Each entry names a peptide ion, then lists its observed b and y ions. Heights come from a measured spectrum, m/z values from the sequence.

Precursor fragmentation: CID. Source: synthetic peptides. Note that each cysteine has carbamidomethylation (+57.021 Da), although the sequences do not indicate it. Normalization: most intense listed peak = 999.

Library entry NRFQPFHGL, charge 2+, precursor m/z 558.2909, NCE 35
189.123 11 y_2
237.129 5 y_4++
271.151 46 b_2
273.643 13 b_4++
322.169 47 b_5++
326.182 293 y_3
395.703 45 b_6++
418.220 41 b_3
423.219 1 y_7++
464.233 999 b_7++
473.251 32 y_4
492.744 719 b_8++
546.278 682 b_4
570.303 315 y_5
643.331 44 b_5
698.362 6 y_6
790.399 820 b_6
845.430 48 y_7
927.458 42 b_7
984.480 6 b_8
1001.532 1 y_8

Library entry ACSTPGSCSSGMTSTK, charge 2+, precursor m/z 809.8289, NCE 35
232.075 20 b_2
248.160 3 y_2
319.107 19 b_3
335.193 22 y_3
420.155 36 b_4
436.240 50 y_4
517.208 5 b_5
523.218 14 y_10++
567.281 30 y_5
574.229 7 b_6
600.255 359 y_12++
624.302 37 y_6
650.779 88 y_13++
661.261 12 b_7
694.295 96 y_14++
711.334 87 y_7
774.310 45 y_15++
798.366 55 y_8
821.292 4 b_8
908.324 16 b_9
958.397 90 y_9
995.356 8 b_10
1045.429 27 y_10
1052.377 4 b_11
1102.450 102 y_11
1183.418 72 b_12
1199.503 999 y_12
1284.465 17 b_13
1300.551 66 y_13
1371.497 16 b_14
1387.583 96 y_14
1472.545 9 b_15

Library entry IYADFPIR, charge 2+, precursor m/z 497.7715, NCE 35
175.119 8 y_1
266.666 1 y_4++
277.155 343 b_2
288.203 4 y_2
324.179 1 y_5++
348.192 81 b_3
359.698 1 y_6++
385.256 97 y_3
441.229 33 y_7++
463.219 77 b_4
532.324 131 y_4
610.287 51 b_5
647.351 166 y_5
707.340 2 b_6
718.388 999 y_6
820.424 10 b_7
881.452 73 y_7

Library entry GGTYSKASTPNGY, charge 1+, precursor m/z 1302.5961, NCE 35
379.161 11 b_4
450.198 49 y_4
466.193 36 b_5
551.246 26 y_5
594.288 97 b_6
638.278 44 y_6
665.325 390 b_7
709.315 29 y_7
752.357 164 b_8
837.410 127 y_8
853.405 999 b_9
924.442 138 y_9
950.458 25 b_10
1064.501 85 b_11
1087.505 69 y_10
1121.522 176 b_12
1188.553 60 y_11
1245.575 6 y_12